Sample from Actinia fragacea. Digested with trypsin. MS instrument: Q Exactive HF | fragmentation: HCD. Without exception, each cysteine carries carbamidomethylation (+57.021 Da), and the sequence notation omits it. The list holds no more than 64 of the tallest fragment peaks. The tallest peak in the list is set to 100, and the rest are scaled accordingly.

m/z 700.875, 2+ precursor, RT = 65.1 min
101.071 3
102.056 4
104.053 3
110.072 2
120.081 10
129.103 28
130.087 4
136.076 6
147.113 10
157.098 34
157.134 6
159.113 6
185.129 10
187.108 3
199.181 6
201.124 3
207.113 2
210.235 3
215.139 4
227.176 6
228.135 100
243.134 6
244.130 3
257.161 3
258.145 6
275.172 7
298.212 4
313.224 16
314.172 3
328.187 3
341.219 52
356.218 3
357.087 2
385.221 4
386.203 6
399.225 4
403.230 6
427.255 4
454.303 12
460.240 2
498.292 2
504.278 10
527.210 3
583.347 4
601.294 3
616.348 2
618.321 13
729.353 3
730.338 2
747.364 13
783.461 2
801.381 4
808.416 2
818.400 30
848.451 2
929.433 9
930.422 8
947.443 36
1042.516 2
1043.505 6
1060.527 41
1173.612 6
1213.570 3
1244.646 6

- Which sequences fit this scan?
  * (+43.01)-IAILEAENTQQK: 0.90

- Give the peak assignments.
  immonium Q (101.071), immonium E (102.056), a1 (129.103), y1-NH3 (130.087), y1 (147.113), b1 (157.098), int. AI-CO (157.134), int. AI (185.129), int. IL-CO (199.181), int. LE-CO (215.139), int. IL (227.176), b2 (228.135), int. LE (243.134), y2-H2O (257.161), y2-NH3 (258.145), y2 (275.172), int. AIL (298.212), a3 (313.224), int. LEA (314.172), b3 (341.219), int. ILE (356.218), y3-H2O (385.221), y3-NH3 (386.203), y3 (403.230), int. AILE (427.255), b4 (454.303), y4 (504.278), b5 (583.347), y5-NH3 (601.294), y5 (618.321), y6-H2O (729.353), y6-NH3 (730.338), y6 (747.364), y7-NH3 (801.381), y7 (818.400), y8-H2O (929.433), y8-NH3 (930.422), y8 (947.443), y9-H2O (1042.516), y9-NH3 (1043.505), y9 (1060.527), y10 (1173.612), y11 (1244.646)

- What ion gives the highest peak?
  mz=228.135; ion=b2; description=the first 2 residues (IA), charge 1+

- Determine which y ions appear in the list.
  y1, y2, y3, y4, y5, y6, y7, y8, y9, y10 and y11.

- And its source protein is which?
  Major antigen-like (LOC116302485, A0A6P8ILG1, Actinia tenebrosa), residues 985 to 996.

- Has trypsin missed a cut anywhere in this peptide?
  Count: 0.